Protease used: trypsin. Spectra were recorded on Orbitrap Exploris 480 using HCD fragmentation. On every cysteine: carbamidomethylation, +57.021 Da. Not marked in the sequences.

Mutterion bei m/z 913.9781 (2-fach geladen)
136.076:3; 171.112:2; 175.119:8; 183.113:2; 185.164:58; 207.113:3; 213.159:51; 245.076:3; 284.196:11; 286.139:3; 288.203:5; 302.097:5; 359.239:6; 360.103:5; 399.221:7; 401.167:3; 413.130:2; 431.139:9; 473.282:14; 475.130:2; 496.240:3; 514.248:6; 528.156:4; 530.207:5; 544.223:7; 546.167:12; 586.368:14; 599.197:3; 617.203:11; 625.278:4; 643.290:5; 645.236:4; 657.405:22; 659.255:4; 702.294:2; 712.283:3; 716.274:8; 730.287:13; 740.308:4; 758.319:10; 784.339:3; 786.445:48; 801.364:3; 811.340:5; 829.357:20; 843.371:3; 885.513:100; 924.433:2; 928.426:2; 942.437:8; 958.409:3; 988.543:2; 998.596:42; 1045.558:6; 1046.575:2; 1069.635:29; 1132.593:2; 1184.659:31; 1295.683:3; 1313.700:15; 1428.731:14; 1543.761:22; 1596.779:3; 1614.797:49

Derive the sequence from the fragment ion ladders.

Charge 2+ and m/z 913.9781 put the neutral mass of the precursor at 1825.942 Da.

The y-ion series, read from the C-terminus, with a start of 19.018 (water plus a proton):
y1 175.119: +156.101 = R
y2 288.203: +113.084 = L/I
y3 359.239: +71.036 = A
y4 473.282: +114.043 = N
y5 586.368: +113.086 = L/I
y6 657.405: +71.037 = A
y7 786.445: +129.040 = E
y8 885.513: +99.068 = V
y9 998.596: +113.083 = L/I
y10 1069.635: +71.039 = A
y11 1184.659: +115.024 = D
y12 1313.700: +129.041 = E
y13 1428.731: +115.031 = D
y14 1543.761: +115.030 = D
y15 1614.797: +71.036 = A
How far from the last y ion to MH+? 212.15 = possibly L/I + V (order not shown)

b series, N-terminal end first, starting from the mass of a proton (1.007):
b2 213.159: +212.152 = possibly L/I + V (order not shown)
b3 284.196: +71.037 = A
b4 399.221: +115.025 = D
b5 514.248: +115.027 = D
b6 643.290: +129.042 = E
b7 758.319: +115.029 = D
b8 829.357: +71.038 = A
b9 942.437: +113.080 = L/I

Together the steps give <gap 212.152>ADDEDALVEALNALR, with each open stretch written as its mass. Any L could be I.

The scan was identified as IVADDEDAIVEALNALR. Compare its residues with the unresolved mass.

- IV: calculated 212.152, observed 212.152
Total: 1825.942 Da calculated, 1825.942 Da from the precursor.

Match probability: 99%
Annotated peaks: 171.11 -> VA internal, 175.12 -> y1, 185.16 -> a2, 213.16 -> b2, 245.08 -> DE internal, 284.20 -> b3, 286.14 -> VAD internal, 288.20 -> y2, 302.10 -> ADD internal, 359.24 -> y3, 360.10 -> DDE internal, 399.22 -> b4, 401.17 -> VADD internal, 431.14 -> ADDE internal, 473.28 -> y4, 475.13 -> DDED internal, 496.24 -> b5-H2O, 514.25 -> b5, 586.37 -> y5, 625.28 -> b6-H2O, 643.29 -> b6, 657.41 -> y6, 740.31 -> b7-H2O, 758.32 -> b7, 786.45 -> y7, 801.36 -> a8, 811.34 -> b8-H2O, 829.36 -> b8, 885.51 -> y8, 924.43 -> b9-H2O, 942.44 -> b9, 998.60 -> y9, 1069.64 -> y10, 1184.66 -> y11, 1295.68 -> y12-H2O, 1313.70 -> y12, 1428.73 -> y13, 1543.76 -> y14, 1596.78 -> y15-H2O, 1614.80 -> y15